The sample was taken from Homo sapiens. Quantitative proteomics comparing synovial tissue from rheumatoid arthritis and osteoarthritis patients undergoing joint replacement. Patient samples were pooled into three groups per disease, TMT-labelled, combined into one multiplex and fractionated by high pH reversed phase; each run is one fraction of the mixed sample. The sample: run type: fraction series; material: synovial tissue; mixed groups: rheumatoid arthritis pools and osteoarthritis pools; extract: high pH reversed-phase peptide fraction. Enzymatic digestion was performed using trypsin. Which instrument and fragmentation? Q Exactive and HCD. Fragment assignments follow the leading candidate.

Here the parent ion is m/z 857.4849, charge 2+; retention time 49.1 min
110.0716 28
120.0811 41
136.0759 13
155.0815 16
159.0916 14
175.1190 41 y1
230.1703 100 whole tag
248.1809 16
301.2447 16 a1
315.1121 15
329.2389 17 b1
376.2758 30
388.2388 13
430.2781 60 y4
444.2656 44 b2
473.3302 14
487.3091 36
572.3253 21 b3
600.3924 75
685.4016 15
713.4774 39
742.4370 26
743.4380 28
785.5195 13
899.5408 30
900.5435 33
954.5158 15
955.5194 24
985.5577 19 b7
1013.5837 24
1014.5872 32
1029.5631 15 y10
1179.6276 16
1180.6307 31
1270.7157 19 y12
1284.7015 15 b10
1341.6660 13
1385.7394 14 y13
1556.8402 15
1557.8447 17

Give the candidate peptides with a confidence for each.
(+229.16)-VDQLTAQLADLAAR, probable

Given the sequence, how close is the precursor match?
Theoretical m/z 857.4885; mass error -4.2 ppm.

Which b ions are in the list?
b1, b2, b3, b7 and b10.

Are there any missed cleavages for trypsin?
Zero missed sites.